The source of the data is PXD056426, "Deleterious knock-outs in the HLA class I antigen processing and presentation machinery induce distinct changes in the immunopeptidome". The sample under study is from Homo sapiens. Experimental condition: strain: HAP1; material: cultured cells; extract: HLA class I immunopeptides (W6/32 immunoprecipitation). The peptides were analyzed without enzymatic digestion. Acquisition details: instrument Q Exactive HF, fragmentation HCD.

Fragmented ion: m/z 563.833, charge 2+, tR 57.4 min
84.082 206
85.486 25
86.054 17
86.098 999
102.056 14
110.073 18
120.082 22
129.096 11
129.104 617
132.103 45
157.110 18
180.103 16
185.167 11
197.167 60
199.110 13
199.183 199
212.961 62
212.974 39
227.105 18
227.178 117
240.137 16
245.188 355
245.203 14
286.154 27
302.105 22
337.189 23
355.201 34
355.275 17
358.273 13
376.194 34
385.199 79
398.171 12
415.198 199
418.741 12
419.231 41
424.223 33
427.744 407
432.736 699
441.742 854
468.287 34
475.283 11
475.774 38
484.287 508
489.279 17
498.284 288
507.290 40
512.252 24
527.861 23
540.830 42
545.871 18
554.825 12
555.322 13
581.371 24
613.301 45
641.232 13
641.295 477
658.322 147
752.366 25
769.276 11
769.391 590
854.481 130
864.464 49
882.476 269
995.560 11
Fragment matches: 84.082 -> imm K-NH3 | 86.098 -> imm L/I | 102.056 -> imm E | 132.103 -> y1 | 199.110 -> EP-CO internal | 227.105 -> EP internal | 227.178 -> y2-H2O | 245.188 -> y2 | 286.154 -> b2 | 337.189 -> PEK-H2O internal | 355.201 -> PEK internal | 355.275 -> KII internal | 358.273 -> y3 | 376.194 -> b6-H2O++ | 385.199 -> b6++ | 398.171 -> b3-NH3 | 415.198 -> b3 | 432.736 -> b7-H2O++ | 441.742 -> b7++ | 468.287 -> PEKI internal | 489.279 -> b8-H2O++ | 498.284 -> b8++ | 512.252 -> b4 | 554.825 -> precursor-H2O++ | 555.322 -> precursor-NH3++ | 581.371 -> PEKII internal | 613.301 -> a5 | 641.295 -> b5 | 752.366 -> b6-NH3 | 769.391 -> b6 | 854.481 -> a7 | 864.464 -> b7-H2O | 882.476 -> b7 | 995.560 -> b8
Candidate peptides:
  REEPEKIIL, 0.99
PTMs: none; Matched intensity: 70%; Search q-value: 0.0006; Source protein: A-kinase anchor protein 13 (AKAP13, Q12802); Position in protein: 1329-1337; Organism: Homo sapiens; Precursor neutral mass: 1125.651 Da; Residues whose order the peaks leave open: R1-E2